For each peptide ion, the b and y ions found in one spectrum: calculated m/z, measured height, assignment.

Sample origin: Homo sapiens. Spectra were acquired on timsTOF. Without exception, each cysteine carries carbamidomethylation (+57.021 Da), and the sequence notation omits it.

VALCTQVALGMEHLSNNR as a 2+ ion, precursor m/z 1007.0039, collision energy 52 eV
(284.197, 40) [b3]
(444.228, 80) [b4]
(490.237, 72) [y4]
(545.275, 89) [b5]
(603.321, 51) [y5]
(673.334, 100) [b6]
(740.380, 67) [y6]
(772.402, 22) [b7]
(843.439, 45) [b8]
(869.422, 51) [y7]
(956.523, 64) [b9]
(1000.463, 22) [y8]
(1057.484, 58) [y9]
(1170.568, 50) [y10]
(1241.606, 44) [y11]
(1340.674, 24) [y12]
(1468.733, 46) [y13]

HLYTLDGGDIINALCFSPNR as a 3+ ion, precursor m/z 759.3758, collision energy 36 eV
(251.150, 4) [b2]
(289.162, 3) [y2]
(386.215, 32) [y3]
(390.677, 4) [y6 2+]
(400.701, 13) [b7 2+]
(414.214, 11) [b3]
(429.211, 7) [b8 2+]
(447.219, 1) [y7 2+]
(473.247, 26) [y4]
(482.737, 4) [y8 2+]
(486.725, 8) [b9 2+]
(515.261, 12) [b4]
(539.759, 15) [y9 2+]
(543.267, 12) [b10 2+]
(596.301, 8) [y10 2+]
(599.809, 13) [b11 2+]
(620.315, 45) [y5]
(628.345, 18) [b5]
(652.843, 5) [y11 2+]
(656.830, 12) [b12 2+]
(692.349, 40) [b13 2+]
(743.372, 32) [b6]
(748.891, 2) [b14 2+]
(780.346, 100) [y6]
(800.394, 4) [b7]
(828.906, 4) [b15 2+]
(857.415, 12) [b8]
(881.433, 3) [y16 2+]
(893.430, 59) [y7]
(945.956, 5) [b17 2+]
(964.467, 20) [y8]
(972.442, 56) [b9]
(994.483, 3) [b18 2+]
(1013.489, 2) [y18 2+]
(1078.510, 35) [y9]
(1085.526, 35) [b10]
(1191.594, 15) [y10]
(1198.610, 11) [b11]
(1304.678, 2) [y11]
(1312.653, 4) [b12]
(1383.690, 7) [b13]
(1419.705, 4) [y12]
(1476.726, 2) [y13]
(1496.774, 4) [b14]

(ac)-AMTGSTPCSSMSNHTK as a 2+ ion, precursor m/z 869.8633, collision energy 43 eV
(245.095, 37) [b2]
(346.143, 46) [b3]
(385.219, 50) [y3]
(403.165, 8) [b4]
(490.197, 34) [b5]
(499.262, 74) [y4]
(586.294, 50) [y5]
(591.244, 44) [b6]
(717.335, 47) [y6]
(804.367, 100) [y7]
(891.399, 58) [y8]
(1148.482, 9) [y10]
(1249.530, 14) [y11]
(1393.583, 23) [y13]

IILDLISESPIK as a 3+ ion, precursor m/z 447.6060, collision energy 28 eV
(357.250, 40) [y3]
(444.282, 34) [y4]
(455.286, 71) [b4]
(568.370, 100) [b5]
(660.356, 59) [y6]
(886.524, 50) [y8]
(1001.551, 45) [y9]